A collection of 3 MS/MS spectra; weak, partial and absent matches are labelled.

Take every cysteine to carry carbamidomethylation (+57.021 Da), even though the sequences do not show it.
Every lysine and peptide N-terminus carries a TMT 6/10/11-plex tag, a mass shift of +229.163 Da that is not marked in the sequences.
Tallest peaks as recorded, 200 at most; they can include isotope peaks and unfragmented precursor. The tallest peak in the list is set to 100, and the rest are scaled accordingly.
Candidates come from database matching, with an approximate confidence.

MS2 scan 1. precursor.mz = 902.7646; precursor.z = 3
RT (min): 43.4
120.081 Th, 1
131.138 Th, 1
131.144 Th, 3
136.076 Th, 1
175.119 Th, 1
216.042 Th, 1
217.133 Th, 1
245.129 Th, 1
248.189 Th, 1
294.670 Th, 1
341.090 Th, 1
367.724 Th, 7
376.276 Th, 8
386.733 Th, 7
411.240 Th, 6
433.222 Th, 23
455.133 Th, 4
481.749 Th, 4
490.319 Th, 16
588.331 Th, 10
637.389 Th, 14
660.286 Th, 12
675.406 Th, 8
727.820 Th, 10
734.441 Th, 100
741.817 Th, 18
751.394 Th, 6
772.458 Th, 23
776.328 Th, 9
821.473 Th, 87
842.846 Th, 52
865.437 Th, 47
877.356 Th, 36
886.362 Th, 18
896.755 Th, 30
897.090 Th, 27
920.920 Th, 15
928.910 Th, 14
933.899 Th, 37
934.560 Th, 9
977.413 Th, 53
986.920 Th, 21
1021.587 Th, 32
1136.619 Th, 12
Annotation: y1 376.276, y2 490.319, y3 637.389, y4 734.441, y4^2 367.724, y5 821.473, y5^2 411.240, y6 934.560, y7 1021.587, y8 1136.619, y13^2 920.920, b3 588.331, b3^2 294.670, b4 751.394, b5 865.437, b5^2 433.222, b6^2 481.749, b8^2 660.286, b9^2 741.817, b11^2 842.846, b12^2 886.362, b10-H2O^2 776.328, b12-H2O^2 877.356, b13-H2O^2 933.899, b14-H2O^2 977.413, p-NH3^3 896.755, internal PF-CO 217.133, internal PF 245.129, internal PY[+79.9663] 341.090, internal NPY[+79.9663] 455.133, immonium F 120.081, immonium Y 136.076, immonium Y(ph) 216.042, reporter 131.138, reporter 131.144, p-NH3^3 M+1 897.090
First choice: SRDYNPY[+79.9663]NYSDSISPFNK via the M+1 peak - 90%; SRDYNPYNY[+79.9663]SDSISPFNK via the M+1 peak - 5%
Species: Homo sapiens

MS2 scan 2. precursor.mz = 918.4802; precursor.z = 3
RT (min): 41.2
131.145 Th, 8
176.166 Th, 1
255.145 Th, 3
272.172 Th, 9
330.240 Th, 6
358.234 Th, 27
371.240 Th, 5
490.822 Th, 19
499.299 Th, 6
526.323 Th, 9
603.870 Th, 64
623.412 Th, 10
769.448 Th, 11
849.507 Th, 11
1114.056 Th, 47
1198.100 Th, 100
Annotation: y2 272.172, y3 371.240, y4 499.299, y17^2 1114.056, y19^2 1198.100, b1 358.234, b3 526.323, b5^2 490.822, b7^2 603.870, b10^2 769.448, y2-NH3 255.145, a1 330.240, internal PAPK 623.412, internal PAPKPE 849.507, reporter 131.145
First choice: QPAPKPEPSFSEY[+79.9663]ASVQVPR via the M+1 peak - 80%

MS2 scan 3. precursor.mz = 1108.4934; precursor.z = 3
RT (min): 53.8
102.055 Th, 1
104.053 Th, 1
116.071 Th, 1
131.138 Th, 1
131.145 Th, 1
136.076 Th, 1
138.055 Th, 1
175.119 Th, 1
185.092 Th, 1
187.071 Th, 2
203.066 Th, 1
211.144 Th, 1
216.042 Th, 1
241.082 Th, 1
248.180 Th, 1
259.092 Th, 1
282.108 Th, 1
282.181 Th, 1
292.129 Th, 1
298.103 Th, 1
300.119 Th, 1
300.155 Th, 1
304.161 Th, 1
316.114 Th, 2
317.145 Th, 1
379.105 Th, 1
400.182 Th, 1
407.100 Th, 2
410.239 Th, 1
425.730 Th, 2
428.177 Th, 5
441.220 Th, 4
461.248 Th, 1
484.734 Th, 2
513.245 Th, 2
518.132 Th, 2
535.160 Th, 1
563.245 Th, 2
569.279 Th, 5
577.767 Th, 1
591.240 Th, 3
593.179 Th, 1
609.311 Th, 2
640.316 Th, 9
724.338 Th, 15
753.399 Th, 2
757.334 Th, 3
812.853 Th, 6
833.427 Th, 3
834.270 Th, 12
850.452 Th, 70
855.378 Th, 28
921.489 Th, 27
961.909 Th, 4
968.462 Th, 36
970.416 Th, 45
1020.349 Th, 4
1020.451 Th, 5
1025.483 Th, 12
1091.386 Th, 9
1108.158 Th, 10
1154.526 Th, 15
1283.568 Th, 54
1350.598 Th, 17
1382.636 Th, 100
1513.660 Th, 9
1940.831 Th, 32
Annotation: y1 175.119, y2 304.161, y3 441.220, y4 569.279, y5 640.316, y6 753.399, y7 850.452, y7^2 425.730, y8 921.489, y8^2 461.248, y10 1350.598, y11 1513.660, y11^2 757.334, y15 1940.831, y16^2 1020.451, b3 609.311, b4 724.338, b5 855.378, b6 968.462, b7 1025.483, b8 1154.526, b9 1283.568, b10 1382.636, y7-NH3 833.427, y12-NH3^2 812.853, y15-H2O^2 961.909, p^3 1108.158, internal PS 185.092, internal GE 187.071, internal SD 203.066, internal PL 211.144, internal EE-H2O 241.082, internal EE 259.092, internal PSD-H2O 282.108, internal APL 282.181, internal QY 292.129, internal GEE-H2O 298.103, internal PSD 300.119, internal IGE 300.155, internal GEE 316.114, internal YY[+79.9663]-CO 379.105, internal YY[+79.9663] 407.100, internal PLAQ 410.239, internal PSDQ 428.177, internal QYY[+79.9663] 535.160, internal PSDQY 591.240, internal YY[+79.9663]W 593.179, internal PSDQYY[+79.9663] 834.270, immonium E 102.055, immonium M 104.053, immonium Y 136.076, immonium Y(ph) 216.042, reporter 131.138, reporter 131.145
First choice: SYEDMIGEEVPSDQYY[+79.9663]WAPLAQHER via the M+1 peak - 90%; SYEDMIGEEVPSDQY[+79.9663]YWAPLAQHER via the M+1 peak - 5%
Species: Homo sapiens

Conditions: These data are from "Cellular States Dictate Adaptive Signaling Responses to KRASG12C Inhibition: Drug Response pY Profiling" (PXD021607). Sampled organism(s): Homo sapiens. Experimental condition: material: KRAS G12C lung cancer cell lines; genotype: KRAS G12C; extract: phosphotyrosine peptide enrichment (anti-pY-1000 and IMAC). Digestion of the proteins employed trypsin. Mass spectrometer used: Q Exactive.